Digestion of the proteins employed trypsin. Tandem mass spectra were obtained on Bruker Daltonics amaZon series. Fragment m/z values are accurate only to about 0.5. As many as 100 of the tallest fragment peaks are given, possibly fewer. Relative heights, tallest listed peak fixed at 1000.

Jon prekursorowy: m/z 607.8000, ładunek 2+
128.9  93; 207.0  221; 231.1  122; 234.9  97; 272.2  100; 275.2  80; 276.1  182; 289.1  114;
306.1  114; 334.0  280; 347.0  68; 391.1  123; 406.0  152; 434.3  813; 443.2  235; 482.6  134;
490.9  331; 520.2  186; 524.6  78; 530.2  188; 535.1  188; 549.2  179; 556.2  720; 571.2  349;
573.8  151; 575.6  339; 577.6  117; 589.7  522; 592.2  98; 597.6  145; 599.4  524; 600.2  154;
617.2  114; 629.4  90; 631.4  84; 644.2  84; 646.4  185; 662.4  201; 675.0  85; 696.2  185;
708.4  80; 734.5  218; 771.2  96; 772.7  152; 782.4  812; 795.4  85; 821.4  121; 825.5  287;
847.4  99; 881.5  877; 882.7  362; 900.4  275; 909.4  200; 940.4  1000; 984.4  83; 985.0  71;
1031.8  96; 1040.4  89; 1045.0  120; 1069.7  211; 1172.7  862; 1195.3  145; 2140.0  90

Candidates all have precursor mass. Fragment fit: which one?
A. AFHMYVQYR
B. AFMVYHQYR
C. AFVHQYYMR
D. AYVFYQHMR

D
Series b and y, matched ions: 1 for A, 1 for B, 3 for C and 12 for D.

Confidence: firm
Peak assignments: 207.0 [a2]; 234.9 [b2]; 289.1 [y2-NH3]; 306.1 [y2 or a3]; 334.0 [b3]; 443.2 [y3]; 490.9 [y7(2+)]; 571.2 [y4]; 644.2 [b5]; 734.5 [y5]; 881.5 [y6]; 909.4 [b7]; 1040.4 [b8]